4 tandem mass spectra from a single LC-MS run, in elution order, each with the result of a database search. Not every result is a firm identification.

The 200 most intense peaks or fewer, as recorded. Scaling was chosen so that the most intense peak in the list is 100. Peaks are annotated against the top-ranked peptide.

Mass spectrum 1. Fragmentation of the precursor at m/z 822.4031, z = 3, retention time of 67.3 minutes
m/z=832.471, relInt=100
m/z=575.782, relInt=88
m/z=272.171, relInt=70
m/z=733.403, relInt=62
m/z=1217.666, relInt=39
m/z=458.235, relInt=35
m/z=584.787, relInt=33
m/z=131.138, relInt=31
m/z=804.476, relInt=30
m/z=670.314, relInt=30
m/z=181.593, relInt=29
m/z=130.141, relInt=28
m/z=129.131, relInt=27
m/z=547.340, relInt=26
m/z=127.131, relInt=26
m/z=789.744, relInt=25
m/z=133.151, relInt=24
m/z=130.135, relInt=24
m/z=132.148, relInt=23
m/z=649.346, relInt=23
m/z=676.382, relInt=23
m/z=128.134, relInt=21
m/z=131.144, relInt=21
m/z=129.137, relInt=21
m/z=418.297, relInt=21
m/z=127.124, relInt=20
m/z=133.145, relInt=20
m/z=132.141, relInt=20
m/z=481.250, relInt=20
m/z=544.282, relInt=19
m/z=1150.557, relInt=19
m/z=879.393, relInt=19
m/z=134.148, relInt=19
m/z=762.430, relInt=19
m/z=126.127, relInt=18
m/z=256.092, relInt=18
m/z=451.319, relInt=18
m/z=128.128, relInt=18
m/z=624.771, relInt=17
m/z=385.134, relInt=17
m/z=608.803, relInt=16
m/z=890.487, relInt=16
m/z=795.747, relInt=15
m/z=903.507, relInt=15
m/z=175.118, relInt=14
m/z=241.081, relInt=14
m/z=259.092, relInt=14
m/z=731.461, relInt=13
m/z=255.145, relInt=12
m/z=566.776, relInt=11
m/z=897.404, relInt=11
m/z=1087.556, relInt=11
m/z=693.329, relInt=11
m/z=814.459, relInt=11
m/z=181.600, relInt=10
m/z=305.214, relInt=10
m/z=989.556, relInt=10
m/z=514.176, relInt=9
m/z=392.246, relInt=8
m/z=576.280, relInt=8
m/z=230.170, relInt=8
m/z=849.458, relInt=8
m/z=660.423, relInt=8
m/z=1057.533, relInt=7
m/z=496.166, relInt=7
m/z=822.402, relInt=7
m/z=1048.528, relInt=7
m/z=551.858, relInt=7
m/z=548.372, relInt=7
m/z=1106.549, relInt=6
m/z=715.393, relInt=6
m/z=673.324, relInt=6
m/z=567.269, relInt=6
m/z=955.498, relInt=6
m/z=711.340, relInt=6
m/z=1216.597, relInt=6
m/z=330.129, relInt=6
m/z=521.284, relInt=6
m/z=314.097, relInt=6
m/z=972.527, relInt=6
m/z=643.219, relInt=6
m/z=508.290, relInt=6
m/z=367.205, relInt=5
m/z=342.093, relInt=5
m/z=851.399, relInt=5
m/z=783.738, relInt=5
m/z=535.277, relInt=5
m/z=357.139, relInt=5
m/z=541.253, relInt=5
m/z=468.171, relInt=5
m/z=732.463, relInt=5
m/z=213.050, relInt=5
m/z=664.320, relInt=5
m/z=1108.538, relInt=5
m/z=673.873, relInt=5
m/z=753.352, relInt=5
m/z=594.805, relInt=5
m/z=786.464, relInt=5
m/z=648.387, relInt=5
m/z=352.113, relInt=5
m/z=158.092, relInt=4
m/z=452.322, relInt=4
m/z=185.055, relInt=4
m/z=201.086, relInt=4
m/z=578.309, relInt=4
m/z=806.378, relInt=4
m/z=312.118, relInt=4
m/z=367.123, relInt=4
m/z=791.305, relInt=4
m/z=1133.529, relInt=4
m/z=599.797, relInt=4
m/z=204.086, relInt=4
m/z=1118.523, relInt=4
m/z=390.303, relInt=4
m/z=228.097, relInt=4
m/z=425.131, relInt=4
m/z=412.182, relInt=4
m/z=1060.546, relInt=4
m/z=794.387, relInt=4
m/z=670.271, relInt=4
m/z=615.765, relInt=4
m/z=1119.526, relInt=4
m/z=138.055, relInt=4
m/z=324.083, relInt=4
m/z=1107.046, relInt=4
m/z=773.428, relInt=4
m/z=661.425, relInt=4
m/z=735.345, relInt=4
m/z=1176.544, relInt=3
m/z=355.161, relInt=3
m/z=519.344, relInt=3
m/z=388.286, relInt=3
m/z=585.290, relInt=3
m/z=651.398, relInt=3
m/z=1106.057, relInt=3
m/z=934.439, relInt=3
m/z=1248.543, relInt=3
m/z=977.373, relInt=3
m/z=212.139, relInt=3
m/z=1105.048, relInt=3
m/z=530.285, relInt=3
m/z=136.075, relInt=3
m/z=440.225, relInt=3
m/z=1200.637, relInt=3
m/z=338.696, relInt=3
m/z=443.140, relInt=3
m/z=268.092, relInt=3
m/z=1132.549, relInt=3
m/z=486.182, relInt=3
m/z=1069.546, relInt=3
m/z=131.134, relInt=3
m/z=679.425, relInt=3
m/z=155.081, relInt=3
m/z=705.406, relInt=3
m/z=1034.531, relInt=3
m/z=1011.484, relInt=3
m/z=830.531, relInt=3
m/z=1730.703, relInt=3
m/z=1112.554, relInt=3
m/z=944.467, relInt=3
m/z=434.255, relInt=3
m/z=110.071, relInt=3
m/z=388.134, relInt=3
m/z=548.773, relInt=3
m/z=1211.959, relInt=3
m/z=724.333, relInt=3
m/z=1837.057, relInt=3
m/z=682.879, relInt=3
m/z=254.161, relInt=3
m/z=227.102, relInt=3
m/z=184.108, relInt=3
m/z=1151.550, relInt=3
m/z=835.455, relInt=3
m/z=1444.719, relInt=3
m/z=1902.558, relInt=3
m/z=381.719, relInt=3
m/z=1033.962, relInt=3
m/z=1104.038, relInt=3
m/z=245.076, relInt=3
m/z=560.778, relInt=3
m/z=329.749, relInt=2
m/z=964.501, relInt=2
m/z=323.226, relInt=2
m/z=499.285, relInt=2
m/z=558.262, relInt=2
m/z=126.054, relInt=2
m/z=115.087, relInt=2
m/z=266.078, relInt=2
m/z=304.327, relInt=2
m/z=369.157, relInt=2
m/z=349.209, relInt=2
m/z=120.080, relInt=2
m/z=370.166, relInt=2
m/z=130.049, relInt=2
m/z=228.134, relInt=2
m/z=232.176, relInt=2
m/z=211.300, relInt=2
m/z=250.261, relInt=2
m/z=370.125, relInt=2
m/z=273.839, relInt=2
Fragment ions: 575.78 y11-H3PO4++, 272.17 y2+, 1217.67 b9+, 458.24 y4+, 131.14 reporter, 670.31 y6+, 130.14 reporter, 129.13 reporter, 127.13 reporter, 789.74 prec-H3PO4+++, 133.15 reporter, 130.14 reporter, 132.15 reporter, 649.35 b4+, 128.13 reporter, 131.14 reporter, 129.14 reporter, 127.12 reporter, 133.15 reporter, 132.14 reporter, 1150.56 y11-H3PO4+, 134.15 reporter, 762.43 b5+, 126.13 reporter, 128.13 reporter, 624.77 y11++, 890.49 b6+, 175.12 y1+, 255.15 y2-NH3+, 305.21 cleaved tag, 989.56 b7+, 392.25 b1+, 576.28 y11-H3PO4++ iso1, 849.46 b14-H3PO4++, 822.40 prec+++, 1048.53 b18-H3PO4++, 955.50 b16-H3PO4++, 521.28 b2+, 972.53 b7-NH3+, 357.14 int DPGS, 753.35 y7-H3PO4+, 158.09 y1-NH3+, 578.31 b3+, 615.77 y11-H2O++, 1248.54 y11+, 440.23 y4-H2O+, 1200.64 b9-NH3+, 131.13 reporter, 254.16 y2-H2O+, 1151.55 y11-H3PO4+ iso1
Likeliest peptide: (tmtpro)-SEGALQVLDPGSRT(ph)PDGEPR
Probability correct: 0.90
Other contenders: (tmtpro)-SEGALQVLDPGS(ph)RTPDGEPR (0.05)

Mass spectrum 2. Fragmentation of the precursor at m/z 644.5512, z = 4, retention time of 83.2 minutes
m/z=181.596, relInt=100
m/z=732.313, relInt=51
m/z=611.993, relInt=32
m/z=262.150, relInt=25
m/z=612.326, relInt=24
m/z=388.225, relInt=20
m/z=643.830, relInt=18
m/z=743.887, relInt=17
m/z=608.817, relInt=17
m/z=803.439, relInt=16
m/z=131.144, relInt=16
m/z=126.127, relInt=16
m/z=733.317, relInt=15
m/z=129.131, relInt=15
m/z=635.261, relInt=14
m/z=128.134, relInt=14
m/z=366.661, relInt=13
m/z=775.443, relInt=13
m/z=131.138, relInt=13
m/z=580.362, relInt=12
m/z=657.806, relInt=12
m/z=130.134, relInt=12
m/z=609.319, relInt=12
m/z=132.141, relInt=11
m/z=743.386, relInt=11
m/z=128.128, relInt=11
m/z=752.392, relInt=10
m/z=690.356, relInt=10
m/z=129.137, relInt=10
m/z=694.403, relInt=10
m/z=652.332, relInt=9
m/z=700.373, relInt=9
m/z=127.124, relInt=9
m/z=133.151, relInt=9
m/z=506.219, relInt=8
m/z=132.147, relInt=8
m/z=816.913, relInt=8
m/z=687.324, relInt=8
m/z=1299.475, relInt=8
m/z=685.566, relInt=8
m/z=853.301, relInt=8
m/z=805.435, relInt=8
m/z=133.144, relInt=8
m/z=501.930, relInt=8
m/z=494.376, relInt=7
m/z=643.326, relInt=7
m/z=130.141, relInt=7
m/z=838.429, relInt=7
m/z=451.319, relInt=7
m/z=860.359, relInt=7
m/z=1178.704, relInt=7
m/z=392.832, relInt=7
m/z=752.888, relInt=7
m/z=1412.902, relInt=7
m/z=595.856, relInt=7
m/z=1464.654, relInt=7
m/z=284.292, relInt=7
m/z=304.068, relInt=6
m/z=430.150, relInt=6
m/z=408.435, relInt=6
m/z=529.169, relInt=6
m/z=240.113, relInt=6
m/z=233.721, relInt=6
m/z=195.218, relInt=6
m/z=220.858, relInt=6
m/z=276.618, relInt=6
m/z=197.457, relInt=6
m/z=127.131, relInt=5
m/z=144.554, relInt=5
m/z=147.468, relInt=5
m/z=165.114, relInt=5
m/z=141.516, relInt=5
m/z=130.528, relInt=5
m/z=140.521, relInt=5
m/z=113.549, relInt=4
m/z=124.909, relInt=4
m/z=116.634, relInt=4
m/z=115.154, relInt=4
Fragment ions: 732.31 y6+, 262.15 y2+, 608.82 b8-H3PO4++, 131.14 reporter, 126.13 reporter, 733.32 y6+ iso1, 129.13 reporter, 635.26 y5+, 128.13 reporter, 366.66 y6++, 131.14 reporter, 657.81 b8++, 130.13 reporter, 609.32 b8-H3PO4++ iso1, 132.14 reporter, 128.13 reporter, 752.39 b11-H3PO4++, 129.14 reporter, 652.33 b9-H3PO4++, 127.12 reporter, 133.15 reporter, 506.22 y4+, 132.15 reporter, 816.91 b12-H3PO4++, 133.14 reporter, 130.14 reporter, 752.89 b11-H3PO4++ iso1, 127.13 reporter
Likeliest peptide: (tmtpro)-MS(ph)REPTLDSISELPEEDSR
Probability correct: 0.50
Other contenders: (tmtpro)-MSREPT(ph)LDSISELPEEDSR (0.35)

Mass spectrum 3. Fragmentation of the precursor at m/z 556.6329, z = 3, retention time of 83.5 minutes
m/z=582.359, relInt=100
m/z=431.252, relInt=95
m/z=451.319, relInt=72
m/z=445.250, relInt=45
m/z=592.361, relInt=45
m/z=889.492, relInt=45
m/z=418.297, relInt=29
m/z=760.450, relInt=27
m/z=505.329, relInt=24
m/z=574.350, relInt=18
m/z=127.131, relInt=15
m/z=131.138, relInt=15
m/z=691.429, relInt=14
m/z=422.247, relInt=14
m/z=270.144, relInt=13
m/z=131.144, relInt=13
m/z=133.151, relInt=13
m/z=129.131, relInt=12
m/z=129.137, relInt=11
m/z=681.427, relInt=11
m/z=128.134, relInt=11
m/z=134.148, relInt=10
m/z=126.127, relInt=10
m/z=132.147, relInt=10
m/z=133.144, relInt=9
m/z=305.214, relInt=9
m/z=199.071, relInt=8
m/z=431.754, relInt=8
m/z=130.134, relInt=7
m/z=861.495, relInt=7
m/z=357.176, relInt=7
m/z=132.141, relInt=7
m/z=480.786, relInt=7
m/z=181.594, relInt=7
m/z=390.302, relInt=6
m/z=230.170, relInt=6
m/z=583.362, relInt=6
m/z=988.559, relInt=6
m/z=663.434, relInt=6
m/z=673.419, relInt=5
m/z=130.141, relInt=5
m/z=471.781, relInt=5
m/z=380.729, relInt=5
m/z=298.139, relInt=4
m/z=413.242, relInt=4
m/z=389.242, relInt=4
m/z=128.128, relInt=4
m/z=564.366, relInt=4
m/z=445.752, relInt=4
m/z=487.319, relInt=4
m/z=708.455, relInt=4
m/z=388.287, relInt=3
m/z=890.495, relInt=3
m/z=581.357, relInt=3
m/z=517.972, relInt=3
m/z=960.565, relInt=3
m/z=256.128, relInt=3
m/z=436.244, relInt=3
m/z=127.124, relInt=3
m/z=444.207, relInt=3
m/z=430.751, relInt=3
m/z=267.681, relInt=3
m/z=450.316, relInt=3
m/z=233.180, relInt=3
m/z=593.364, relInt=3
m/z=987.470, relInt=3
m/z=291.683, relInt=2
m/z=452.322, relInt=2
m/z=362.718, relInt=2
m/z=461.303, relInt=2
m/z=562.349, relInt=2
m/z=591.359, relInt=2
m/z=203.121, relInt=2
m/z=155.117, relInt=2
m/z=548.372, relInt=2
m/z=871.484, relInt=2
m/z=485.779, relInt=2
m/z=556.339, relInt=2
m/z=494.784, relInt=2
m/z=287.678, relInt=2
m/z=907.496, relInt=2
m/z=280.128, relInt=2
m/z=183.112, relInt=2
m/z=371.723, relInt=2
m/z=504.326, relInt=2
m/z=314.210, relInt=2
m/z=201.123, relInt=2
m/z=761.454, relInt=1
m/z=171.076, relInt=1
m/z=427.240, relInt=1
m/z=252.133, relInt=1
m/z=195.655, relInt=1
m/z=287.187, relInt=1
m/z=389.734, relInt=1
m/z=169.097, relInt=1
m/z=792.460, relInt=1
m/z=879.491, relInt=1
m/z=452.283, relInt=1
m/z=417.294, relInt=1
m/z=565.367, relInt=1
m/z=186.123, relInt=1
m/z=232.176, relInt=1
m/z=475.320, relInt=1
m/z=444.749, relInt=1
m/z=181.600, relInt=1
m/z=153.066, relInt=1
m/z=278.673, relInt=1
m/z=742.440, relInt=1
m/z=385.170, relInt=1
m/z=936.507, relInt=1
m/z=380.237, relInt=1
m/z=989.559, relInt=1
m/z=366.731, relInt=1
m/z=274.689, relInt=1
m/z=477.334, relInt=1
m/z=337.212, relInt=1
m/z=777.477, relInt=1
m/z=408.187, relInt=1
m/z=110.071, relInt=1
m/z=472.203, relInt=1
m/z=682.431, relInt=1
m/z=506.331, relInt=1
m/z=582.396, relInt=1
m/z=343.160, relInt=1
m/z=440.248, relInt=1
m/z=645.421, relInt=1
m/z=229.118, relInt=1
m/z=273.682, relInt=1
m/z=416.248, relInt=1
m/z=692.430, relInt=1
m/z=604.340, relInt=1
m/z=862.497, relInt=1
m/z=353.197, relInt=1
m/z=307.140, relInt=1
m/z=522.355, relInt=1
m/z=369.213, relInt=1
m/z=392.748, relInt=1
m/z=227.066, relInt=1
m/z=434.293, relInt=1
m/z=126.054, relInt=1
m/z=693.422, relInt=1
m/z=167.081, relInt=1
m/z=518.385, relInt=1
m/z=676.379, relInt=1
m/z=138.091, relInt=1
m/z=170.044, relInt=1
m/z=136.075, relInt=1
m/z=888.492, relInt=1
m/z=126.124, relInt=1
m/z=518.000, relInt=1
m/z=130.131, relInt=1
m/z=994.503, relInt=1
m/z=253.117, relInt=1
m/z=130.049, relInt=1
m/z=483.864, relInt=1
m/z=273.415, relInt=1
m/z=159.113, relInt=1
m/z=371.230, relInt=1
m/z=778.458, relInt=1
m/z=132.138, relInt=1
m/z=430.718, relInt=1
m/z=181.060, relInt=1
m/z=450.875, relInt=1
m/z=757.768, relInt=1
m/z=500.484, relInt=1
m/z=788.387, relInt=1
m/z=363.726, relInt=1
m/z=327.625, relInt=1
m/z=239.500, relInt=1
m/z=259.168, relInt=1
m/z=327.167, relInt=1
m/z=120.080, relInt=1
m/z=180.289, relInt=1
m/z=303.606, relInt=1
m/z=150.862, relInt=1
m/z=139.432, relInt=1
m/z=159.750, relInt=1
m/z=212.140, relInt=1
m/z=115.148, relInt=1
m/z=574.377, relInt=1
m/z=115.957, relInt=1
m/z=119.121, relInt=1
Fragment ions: 582.36 y2+, 451.32 y1+, 592.36 b3+, 889.49 b6-H3PO4+, 418.30 b1+, 760.45 b5-H3PO4+, 505.33 b2+, 574.35 b3-H2O+, 127.13 reporter, 131.14 reporter, 691.43 b4+, 131.14 reporter, 133.15 reporter, 129.13 reporter, 129.14 reporter, 681.43 y3+, 128.13 reporter, 134.15 reporter, 126.13 reporter, 132.15 reporter, 133.14 reporter, 305.21 cleaved tag, 130.13 reporter, 132.14 reporter, 390.30 a1+, 583.36 y2+ iso1, 988.56 b7-H3PO4+, 663.43 a4+, 673.42 b4-H2O+, 130.14 reporter, 128.13 reporter, 564.37 a3+, 487.32 b2-H2O+, 890.50 b6-H3PO4+ iso1, 127.12 reporter, 593.36 b3+ iso1, 987.47 b6+, 291.68 y2++, 452.32 y1+ iso1, 201.12 int EV-CO, 761.45 b5-H3PO4+ iso1, 792.46 y4-H2O+, 879.49 y5-H3PO4+, 565.37 a3+ iso1, 989.56 b7-H3PO4+ iso1, 477.33 a2+, 682.43 y3+ iso1, 506.33 b2+ iso1, 440.25 y5-H3PO4++, 229.12 int EV, 692.43 b4+ iso1, 434.29 y1-NH3+, 126.12 reporter, 130.13 reporter, 132.14 reporter
Likeliest peptide: (tmtpro)-ISSVS(ph)EVMK(tmtpro)
Probability correct: 0.99
Other contenders: -

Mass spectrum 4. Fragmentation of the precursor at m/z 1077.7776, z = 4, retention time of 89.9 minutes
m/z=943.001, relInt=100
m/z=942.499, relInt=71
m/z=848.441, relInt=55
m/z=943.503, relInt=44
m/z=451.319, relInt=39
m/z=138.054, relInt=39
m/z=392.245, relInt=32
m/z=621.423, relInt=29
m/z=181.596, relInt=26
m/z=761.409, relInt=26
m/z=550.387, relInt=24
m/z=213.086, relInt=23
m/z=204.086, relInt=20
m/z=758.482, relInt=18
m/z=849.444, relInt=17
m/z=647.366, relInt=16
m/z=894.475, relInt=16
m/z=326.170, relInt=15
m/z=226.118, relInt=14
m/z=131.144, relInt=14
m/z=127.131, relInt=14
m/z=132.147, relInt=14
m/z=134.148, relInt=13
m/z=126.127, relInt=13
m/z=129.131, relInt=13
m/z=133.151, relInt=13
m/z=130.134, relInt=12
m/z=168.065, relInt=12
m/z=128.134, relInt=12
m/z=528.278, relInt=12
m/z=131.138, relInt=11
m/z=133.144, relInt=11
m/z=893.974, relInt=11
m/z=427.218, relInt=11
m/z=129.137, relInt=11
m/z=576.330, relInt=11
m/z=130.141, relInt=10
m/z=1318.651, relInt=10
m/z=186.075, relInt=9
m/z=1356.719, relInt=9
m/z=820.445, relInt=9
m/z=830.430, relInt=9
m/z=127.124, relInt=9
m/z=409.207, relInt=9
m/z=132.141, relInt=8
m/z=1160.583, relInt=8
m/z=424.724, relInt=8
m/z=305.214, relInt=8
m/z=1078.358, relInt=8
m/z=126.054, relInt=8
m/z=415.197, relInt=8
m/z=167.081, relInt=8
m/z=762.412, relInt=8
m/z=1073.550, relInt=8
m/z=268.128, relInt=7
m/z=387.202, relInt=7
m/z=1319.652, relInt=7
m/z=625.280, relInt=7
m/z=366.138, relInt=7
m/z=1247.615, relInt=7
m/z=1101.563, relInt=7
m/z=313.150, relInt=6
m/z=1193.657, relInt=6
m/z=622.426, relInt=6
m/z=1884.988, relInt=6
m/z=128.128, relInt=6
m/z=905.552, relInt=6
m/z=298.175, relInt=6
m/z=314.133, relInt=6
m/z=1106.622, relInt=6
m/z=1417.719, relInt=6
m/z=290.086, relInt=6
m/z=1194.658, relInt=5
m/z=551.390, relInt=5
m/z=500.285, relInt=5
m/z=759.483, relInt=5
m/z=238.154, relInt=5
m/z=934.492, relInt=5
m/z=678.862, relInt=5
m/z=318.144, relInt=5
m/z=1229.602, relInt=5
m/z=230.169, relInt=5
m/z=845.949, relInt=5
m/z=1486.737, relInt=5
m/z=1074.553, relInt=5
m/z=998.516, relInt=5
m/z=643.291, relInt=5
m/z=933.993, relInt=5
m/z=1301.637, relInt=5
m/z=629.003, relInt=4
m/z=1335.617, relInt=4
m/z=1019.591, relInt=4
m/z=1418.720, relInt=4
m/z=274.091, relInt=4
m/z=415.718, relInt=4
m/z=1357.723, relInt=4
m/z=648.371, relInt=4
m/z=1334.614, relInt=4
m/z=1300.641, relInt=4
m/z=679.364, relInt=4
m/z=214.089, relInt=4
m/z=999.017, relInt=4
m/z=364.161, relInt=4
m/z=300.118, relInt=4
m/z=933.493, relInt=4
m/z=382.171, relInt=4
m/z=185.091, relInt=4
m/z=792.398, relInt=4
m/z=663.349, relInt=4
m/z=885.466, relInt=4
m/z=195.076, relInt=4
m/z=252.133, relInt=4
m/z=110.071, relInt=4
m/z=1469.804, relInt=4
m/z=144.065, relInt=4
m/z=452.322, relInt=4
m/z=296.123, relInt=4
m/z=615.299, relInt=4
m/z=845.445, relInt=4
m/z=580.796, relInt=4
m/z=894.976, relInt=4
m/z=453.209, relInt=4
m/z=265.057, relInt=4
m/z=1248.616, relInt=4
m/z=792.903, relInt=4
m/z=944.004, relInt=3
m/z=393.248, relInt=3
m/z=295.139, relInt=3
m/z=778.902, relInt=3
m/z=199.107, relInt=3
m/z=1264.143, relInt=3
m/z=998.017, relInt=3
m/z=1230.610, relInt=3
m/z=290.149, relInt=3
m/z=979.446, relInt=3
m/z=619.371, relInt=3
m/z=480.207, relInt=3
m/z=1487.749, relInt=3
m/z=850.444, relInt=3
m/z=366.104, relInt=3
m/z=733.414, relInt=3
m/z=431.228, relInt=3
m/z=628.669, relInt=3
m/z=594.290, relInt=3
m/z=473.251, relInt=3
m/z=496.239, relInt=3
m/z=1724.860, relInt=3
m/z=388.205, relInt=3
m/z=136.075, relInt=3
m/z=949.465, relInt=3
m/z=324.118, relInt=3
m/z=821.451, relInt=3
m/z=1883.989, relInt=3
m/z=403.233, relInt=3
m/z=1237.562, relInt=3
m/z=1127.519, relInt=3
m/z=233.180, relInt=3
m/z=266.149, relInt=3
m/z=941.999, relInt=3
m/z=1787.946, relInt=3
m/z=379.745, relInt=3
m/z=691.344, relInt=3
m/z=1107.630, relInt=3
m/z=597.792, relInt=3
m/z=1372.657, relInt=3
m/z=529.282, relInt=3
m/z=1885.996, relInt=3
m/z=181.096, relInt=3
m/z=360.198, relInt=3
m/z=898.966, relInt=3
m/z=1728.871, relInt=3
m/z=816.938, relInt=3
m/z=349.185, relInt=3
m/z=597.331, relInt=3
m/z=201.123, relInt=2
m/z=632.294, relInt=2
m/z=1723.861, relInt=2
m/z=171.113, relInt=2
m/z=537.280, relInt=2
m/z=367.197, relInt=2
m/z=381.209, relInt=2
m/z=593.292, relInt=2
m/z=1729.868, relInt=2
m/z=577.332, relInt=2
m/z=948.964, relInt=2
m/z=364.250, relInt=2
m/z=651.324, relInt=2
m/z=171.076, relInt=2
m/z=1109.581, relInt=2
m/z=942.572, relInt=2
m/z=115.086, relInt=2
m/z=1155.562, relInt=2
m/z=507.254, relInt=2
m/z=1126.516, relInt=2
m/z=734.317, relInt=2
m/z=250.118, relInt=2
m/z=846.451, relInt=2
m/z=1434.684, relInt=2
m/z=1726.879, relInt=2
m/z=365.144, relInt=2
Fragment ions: 943.00 y14++ iso1, 942.50 y14++, 848.44 b6+, 943.50 y14++ iso2, 451.32 y1+, 392.25 b1+, 621.42 y3+, 761.41 b5+, 550.39 y2+, 213.09 int PD, 758.48 y4+, 849.44 b6+ iso1, 647.37 b4+, 894.48 y13++ iso1, 326.17 int PDI, 226.12 int PQ, 131.14 reporter, 127.13 reporter, 132.15 reporter, 134.15 reporter, 126.13 reporter, 129.13 reporter, 133.15 reporter, 130.13 reporter, 128.13 reporter, 528.28 int PPGYI, 131.14 reporter, 133.14 reporter, 893.97 y13++, 427.22 int TPDI, 129.14 reporter, 576.33 b3+, 130.14 reporter, 1318.65 b11+, 1356.72 y9+, 820.45 a6+, 830.43 b6-H2O+, 127.12 reporter, 132.14 reporter, 1160.58 b9+, 305.21 cleaved tag, 415.20 int PPGY, 167.08 int PS-H2O, 762.41 b5+ iso1, 1073.55 b8+, 1319.65 b11+ iso1, 1247.62 b10+, 313.15 int SPQ, 1193.66 y8+, 622.43 y3+ iso1, 1884.99 y14+ iso1, 128.13 reporter, 905.55 y5+, 314.13 int TPD, 1106.62 y7+, 1417.72 b12+, 1194.66 y8+ iso1, 551.39 y2+ iso1, 759.48 y4+ iso1, 934.49 y14-H2O++ iso2, 678.86 y9++, 318.14 int PGY, 1229.60 b10-H2O+, 845.95 y12++ iso1, 1486.74 b13-H3PO4+, 1074.55 b8+ iso1, 998.52 y15-NH3++, 643.29 int PDITSE, 933.99 y14-H2O++ iso1, 1301.64 b11-H2O+ iso1, 629.00 y14+++ iso1, 1019.59 y6+, 1418.72 b12+ iso1, 1357.72 y9+ iso1, 648.37 b4+ iso1, 1300.64 b11-H2O+, 679.36 y9++ iso1, 214.09 int PD iso1, 999.02 y15-NH3++ iso1, 933.49 y14-H2O++, 185.09 int PS, 885.47 y13-NH3++, 252.13 int PPG, 110.07 immonium H, 1469.80 y10+, 452.32 y1+ iso1, 296.12 int TPD-H2O, 845.45 y12++, 894.98 y13++ iso2, 265.06 int S(ph)P, 1248.62 b10+ iso1, 944.00 y14++ iso3, 393.25 b1+ iso1, 295.14 int SPQ-H2O, 199.11 int PT, 998.02 y15-H2O++, 1230.61 b10-H2O+ iso1, 619.37 a4+, 1487.75 b13-H3PO4+ iso1, 850.44 b6+ iso2, 366.10 int S(ph)PT, 733.41 a5+, 431.23 int PGYI, 628.67 y14+++, 594.29 int PGYIY, 136.08 immonium Y, 821.45 a6+ iso1, 1883.99 y14+, 379.75 y4++, 691.34 int PPGYIY, 1107.63 y7+ iso1, 529.28 int PPGYI iso1, 1886.00 y14+ iso2, 181.10 int PT-H2O, 816.94 y11++, 597.33 y8++, 171.11 int AV, 577.33 b3+ iso1, 364.25 a1+, 846.45 y12++ iso2
Likeliest peptide: (tmtpro)-SPSANSPQSSAVS(ph)PTPDITSEPPGYIYSSNFHAVK(tmtpro)
Probability correct: 0.85
Other contenders: (tmtpro)-SPSANSPQSSAVSPT(ph)PDITSEPPGYIYSSNFHAVK(tmtpro) (0.10)

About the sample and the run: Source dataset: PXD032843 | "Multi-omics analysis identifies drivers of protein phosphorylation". The sample was sourced from Mus musculus. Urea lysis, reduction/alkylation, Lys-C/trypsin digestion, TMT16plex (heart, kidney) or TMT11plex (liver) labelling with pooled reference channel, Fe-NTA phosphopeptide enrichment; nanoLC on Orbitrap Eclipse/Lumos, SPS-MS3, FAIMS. The sample: strain: Collaborative Cross strains (mixed in multiplex); material: heart; treatment: fasted 6 hours; extract: Fe-NTA phosphopeptide enrichment; multiplexed samples: male and female mice of 58 Collaborative Cross strains plus pooled reference. Digestion protease: trypsin. These are HCD spectra.